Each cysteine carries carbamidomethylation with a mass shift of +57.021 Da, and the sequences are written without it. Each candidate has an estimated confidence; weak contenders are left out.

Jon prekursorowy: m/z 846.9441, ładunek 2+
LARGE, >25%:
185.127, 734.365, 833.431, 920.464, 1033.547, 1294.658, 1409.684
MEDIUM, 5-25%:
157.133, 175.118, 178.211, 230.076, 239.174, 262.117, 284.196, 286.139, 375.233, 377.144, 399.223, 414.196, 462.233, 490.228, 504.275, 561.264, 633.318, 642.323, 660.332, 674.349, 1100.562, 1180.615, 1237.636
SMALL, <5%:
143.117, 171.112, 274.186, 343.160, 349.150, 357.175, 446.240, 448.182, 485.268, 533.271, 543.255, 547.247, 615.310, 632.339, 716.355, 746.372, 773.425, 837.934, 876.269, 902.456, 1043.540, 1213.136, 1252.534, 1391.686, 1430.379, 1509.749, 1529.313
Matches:
1) IAVDGGFLSVTEETVR, very high, 99%
Formula: C74H121N19O26
Precursor mass error: +0.4 ppm
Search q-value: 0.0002
From protein: ATP synthase epsilon chain (atpC, A0R1Z9)
Protein positions: 63-78
Protein's organism: Mycolicibacterium smegmatis
Observed mass: 1691.874 Da
Residues the ladder does not order: I1-A2
Ion assignments: 143.117 AV-CO internal; 157.133 a2; 171.112 AV internal; 175.118 y1; 185.127 b2; 230.076 DGG internal; 262.117 GGF internal; 274.186 y2; 284.196 b3; 286.139 AVD internal; 343.160 AVDG internal; 375.233 y3; 377.144 DGGF internal; 399.223 b4; 504.275 y4; 615.310 y5-H2O; 632.339 a7; 633.318 y5; 642.323 b7-H2O; 660.332 b7; 716.355 y6-H2O; 734.365 y6; 746.372 y14-NH3++; 833.431 y7; 837.934 parent-H2O++; 902.456 y8-H2O; 920.464 y8; 1033.547 y9; 1180.615 y10; 1237.636 y11; 1294.658 y12; 1409.684 y13

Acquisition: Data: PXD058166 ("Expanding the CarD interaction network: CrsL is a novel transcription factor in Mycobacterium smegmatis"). Organism: Mycolicibacterium smegmatis. Sample details: material: cells; genotype: wild type (untagged); time: stationary phase (24 h); medium: Middlebrook 7H9 with 0.2% glycerol and 0.05% Tween 80; extract: anti-FLAG immunoprecipitation eluate. Digestion enzyme: trypsin. Which instrument and fragmentation? Orbitrap Fusion Lumos and HCD.